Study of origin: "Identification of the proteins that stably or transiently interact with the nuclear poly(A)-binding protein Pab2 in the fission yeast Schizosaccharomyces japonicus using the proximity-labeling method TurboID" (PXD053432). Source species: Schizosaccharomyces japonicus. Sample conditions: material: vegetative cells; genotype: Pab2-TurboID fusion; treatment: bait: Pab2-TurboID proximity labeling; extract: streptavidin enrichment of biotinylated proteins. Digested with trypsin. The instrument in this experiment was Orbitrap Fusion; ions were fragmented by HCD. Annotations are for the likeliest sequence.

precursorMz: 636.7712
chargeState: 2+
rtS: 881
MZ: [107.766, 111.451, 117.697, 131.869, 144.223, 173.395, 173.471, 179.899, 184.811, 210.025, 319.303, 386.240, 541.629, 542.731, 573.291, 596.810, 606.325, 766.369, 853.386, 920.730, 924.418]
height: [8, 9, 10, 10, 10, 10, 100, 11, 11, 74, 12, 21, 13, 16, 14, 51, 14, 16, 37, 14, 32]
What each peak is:
y4+: 386.240
y6+: 606.325
y8+: 853.386
y9+: 924.418
y10++: 542.731
Top hit: STC[+57.0215]ASC[+57.0215]GYPAAK (prob. 99%)
Theoretical neutral mass: 1271.5275 Da; Explained intensity: 24%; Bond coverage: 5 of 11; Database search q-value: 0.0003; Protein: Ribosomal protein L37 (rpl37b, B6K006); Protein positions: 32-43; Neutral mass: 1271.528 Da; Order not shown by the fragments: S1-T2, S5-C6, G7-Y8, P9-K12